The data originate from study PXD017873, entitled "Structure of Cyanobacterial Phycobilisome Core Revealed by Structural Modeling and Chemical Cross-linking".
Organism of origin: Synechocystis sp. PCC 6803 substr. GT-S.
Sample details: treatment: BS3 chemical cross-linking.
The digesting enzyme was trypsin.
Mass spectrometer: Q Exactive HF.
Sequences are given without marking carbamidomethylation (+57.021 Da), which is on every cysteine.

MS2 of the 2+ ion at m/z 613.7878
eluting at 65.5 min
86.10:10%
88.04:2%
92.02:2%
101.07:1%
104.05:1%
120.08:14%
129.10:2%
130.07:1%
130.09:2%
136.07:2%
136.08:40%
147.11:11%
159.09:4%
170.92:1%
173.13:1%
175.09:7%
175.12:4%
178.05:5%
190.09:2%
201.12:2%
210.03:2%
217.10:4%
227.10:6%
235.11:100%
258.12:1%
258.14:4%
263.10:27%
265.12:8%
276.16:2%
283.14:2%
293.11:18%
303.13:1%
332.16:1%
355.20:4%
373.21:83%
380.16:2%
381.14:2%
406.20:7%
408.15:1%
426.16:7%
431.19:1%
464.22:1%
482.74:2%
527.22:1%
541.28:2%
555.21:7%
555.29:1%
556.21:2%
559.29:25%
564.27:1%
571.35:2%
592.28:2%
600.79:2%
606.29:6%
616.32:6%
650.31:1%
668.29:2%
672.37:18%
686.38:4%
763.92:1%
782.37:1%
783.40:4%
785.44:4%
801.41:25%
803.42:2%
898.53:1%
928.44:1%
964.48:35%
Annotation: 147.11 = y1, 276.16 = y2, 373.21 = y3, 559.29 = y4, 672.37 = y5, 801.41 = y6, 964.48 = y7, 482.74 = y7++, 263.10 = b2, 426.16 = b3, 555.21 = b4, 668.29 = b5, 129.10 = y1-H2O, 130.09 = y1-NH3, 258.14 = y2-H2O, 355.20 = y3-H2O, 541.28 = y4-H2O, 783.40 = y6-H2O, 408.15 = b3-H2O, 88.04 = a1, 235.11 = a2, 227.10 = int PE, 265.12 = int YE-CO, 293.11 = int YE, 406.20 = int YEL, 86.10 = immonium L/I, 120.08 = immonium F, 136.08 = immonium Y, 159.09 = immonium W
Leading candidate: DFYELWPEK
Confidence: 0.99
PTMs: none; Calculated mass: 1225.5655 Da; Precursor mass error: -3.7 ppm; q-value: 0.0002; Organism: Synechocystis sp.; Residues the ladder does not order: D1-F2